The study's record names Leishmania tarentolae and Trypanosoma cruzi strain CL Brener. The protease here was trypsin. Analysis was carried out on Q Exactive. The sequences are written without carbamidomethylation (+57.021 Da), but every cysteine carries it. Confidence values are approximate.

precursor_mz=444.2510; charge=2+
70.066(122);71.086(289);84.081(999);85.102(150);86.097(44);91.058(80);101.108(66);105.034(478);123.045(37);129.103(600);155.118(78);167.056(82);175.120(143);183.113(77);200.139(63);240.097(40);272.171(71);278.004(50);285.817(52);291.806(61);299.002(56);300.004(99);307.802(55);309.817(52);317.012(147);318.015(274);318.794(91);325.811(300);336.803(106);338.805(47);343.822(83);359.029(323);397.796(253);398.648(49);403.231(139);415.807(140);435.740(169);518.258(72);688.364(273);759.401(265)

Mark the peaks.
84.081: immonium K-NH3
86.097: immonium L/I
101.108: a1
175.120: y1
183.113: b2-NH3
200.139: b2
403.231: y3
435.740: parent-NH3²⁺
518.258: y4
688.364: y6
759.401: y7

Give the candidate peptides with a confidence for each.
KAGIDVER [0.99]

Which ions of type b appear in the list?
b2.

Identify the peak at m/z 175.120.
m/z 175.120 is labelled y1, which refers to the last residue (R), charge 1+.

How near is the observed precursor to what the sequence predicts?
The calculated m/z is 444.2509, so the error is +0.2 ppm.

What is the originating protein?
40S ribosomal protein S18, putative (Tc00.1047053506679.100, Q4E093, Trypanosoma cruzi), residues 48 to 55; it is shared, with other genes numbering 2.